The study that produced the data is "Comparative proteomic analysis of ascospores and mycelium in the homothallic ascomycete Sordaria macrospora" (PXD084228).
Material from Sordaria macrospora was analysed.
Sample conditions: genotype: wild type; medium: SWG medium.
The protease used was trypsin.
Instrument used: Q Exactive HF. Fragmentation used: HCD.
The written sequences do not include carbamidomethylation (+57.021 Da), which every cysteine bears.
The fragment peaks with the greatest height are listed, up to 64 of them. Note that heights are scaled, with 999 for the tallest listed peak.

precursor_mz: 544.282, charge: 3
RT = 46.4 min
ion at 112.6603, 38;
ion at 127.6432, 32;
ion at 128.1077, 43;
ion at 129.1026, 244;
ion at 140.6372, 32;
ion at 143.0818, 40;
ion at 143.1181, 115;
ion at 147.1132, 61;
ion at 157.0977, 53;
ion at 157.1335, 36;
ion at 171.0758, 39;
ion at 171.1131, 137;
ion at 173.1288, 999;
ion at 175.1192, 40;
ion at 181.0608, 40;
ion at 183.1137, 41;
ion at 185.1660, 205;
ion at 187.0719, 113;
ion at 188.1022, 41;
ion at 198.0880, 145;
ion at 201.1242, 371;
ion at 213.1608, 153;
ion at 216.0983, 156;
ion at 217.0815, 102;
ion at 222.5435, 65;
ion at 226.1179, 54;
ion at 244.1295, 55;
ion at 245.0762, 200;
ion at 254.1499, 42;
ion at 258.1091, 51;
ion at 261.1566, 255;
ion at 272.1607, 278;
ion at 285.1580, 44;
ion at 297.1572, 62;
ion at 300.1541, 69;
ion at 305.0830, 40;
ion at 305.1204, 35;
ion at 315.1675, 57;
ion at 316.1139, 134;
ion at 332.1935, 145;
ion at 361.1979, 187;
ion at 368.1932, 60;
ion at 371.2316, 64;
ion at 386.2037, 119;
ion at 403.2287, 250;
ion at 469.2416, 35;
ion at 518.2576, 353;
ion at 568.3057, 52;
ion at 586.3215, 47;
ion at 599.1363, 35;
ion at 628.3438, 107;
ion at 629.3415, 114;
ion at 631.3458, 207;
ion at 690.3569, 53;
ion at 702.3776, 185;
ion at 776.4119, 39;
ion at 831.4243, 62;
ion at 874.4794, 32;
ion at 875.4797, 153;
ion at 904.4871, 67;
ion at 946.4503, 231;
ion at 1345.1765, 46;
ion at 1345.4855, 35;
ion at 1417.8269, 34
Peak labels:
y1 +K	147.1132
y2 +N	261.1566
y3 +A	332.1935
y4 +A	403.2287
y5 +D	518.2576
y6 +L	631.3458
y7 +A	702.3776
y8 +E	831.4243
y9 +D	946.4503
b2 +SI	201.1242
b3 +A	272.1607
b4 +V	371.2316
b6 +NT	586.3215
y1-H2O	129.1026
y2-NH3	244.1295
y3-NH3	315.1675
y4-NH3	386.2037
b2-H2O	183.1137
b3-H2O	254.1499
b6-H2O	568.3057
a2	173.1288
int. AA	143.0818
int. AV-CO	143.1181
int. AV	171.1131
int. DA	187.0719
int. NT-CO	188.1022
int. NT-H2O	198.0880
int. NT	216.0983
int. DE-CO	217.0815
int. DE	245.0762
int. DAA	258.1091
int. AVN	285.1580
int. ALD	300.1541
int. DEA	316.1139
Best candidate: SIAVNTVDEALDAANK
Chance of being right: 0.99
Calculated mass: 1629.8210 Da
Explained intensity: 74%
Backbone bonds with an ion: 13 of 15
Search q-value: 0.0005
Taxon: Sordaria macrospora
Neutral mass: 1629.824 Da
Stretches of unproven order: S1-I2, N5-T6